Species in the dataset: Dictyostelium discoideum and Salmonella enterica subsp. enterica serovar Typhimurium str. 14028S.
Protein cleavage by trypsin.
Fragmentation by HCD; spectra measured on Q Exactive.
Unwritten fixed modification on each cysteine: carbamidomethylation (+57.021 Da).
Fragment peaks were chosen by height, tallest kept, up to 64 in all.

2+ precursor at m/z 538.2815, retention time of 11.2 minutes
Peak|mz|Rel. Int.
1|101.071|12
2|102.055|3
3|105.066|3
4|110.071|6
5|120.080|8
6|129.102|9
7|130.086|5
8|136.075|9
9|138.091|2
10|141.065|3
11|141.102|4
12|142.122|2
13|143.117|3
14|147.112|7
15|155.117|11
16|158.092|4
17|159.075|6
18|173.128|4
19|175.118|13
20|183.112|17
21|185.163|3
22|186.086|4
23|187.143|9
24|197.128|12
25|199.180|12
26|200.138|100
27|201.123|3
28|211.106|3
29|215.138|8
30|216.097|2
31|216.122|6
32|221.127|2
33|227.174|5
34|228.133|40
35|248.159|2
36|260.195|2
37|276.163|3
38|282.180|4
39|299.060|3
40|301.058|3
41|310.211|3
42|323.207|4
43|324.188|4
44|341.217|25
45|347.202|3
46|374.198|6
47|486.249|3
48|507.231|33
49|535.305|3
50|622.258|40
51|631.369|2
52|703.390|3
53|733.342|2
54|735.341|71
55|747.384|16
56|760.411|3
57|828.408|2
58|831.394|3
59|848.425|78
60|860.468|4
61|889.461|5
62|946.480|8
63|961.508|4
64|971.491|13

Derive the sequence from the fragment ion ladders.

Neutral precursor mass: 1074.548 Da, from m/z 538.2815 at charge 2+.

y ions: C-terminus first, starting mass water plus a proton (19.018):
y1 175.118: +156.100 = R
y2 276.163: +101.045 = T
y3 347.202: +71.039 = A
y4 507.231: +160.029 = C(+57.02)
y5 622.258: +115.027 = D
y6 735.341: +113.083 = L/I
y7 848.425: +113.084 = L/I
y8 961.508: +113.083 = L/I
Delta (MH+ - last y): 114.05 = N

b ladder, read from the N-terminal end, beginning with a proton (1.007):
b2 228.133: +227.126 = a gap (could be A + R, or L/I + N, or Q + V, in either order)
b3 341.217: +113.084 = L/I

The matched peptide is NLLLDCATR, calculated mass 1074.549 Da. Caveat: nothing in these steps tells L from I.

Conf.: very strong
What each peak is:
m/z 175.12: y1
m/z 276.16: y2
m/z 347.20: y3
m/z 507.23: y4
m/z 622.26: y5
m/z 735.34: y6
m/z 848.43: y7
m/z 961.51: y8
m/z 228.13: b2
m/z 341.22: b3
m/z 158.09: y1-NH3
m/z 831.39: y7-NH3
m/z 211.11: b2-NH3
m/z 323.21: b3-H2O
m/z 324.19: b3-NH3
m/z 200.14: a2
m/z 199.18: internal LL-CO
m/z 227.17: internal LL